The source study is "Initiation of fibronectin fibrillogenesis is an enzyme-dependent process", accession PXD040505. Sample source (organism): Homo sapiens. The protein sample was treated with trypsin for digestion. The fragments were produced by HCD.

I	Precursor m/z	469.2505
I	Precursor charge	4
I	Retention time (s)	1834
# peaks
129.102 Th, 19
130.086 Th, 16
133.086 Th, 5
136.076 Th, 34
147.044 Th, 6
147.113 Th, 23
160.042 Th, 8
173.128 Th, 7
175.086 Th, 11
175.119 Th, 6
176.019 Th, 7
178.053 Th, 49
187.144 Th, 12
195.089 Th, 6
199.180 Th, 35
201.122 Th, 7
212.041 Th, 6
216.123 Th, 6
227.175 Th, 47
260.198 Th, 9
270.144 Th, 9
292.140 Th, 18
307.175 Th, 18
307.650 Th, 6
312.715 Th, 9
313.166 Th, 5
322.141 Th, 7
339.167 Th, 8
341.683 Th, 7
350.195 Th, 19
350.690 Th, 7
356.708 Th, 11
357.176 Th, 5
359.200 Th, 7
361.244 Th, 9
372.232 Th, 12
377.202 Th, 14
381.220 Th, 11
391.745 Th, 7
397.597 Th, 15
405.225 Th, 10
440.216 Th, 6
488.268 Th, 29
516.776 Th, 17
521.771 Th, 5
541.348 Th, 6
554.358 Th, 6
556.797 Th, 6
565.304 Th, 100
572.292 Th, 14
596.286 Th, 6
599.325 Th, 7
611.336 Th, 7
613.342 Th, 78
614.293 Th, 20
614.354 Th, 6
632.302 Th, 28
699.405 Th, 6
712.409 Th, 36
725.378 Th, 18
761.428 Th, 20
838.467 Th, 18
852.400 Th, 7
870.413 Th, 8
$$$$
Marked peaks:
ion	m/z
y1-18	129.102
y1-17	130.086
immonium Y	136.076
y1	147.113
a1	175.086
int. GH	195.089
y2	260.198
int. PGH	292.140
b5-18^2	307.650
b2-18	313.166
y3	361.244
y10^3	377.202
int. IPGH	405.225
y8^2	488.268
y9^2	516.776
y10-17^2	556.797
y10^2	565.304
y5	611.336
b5-18	614.293
b5	632.302
y6	725.378
y7	838.467
Hits:
* W(ox)KEATIPGHLNSYTIK, favoured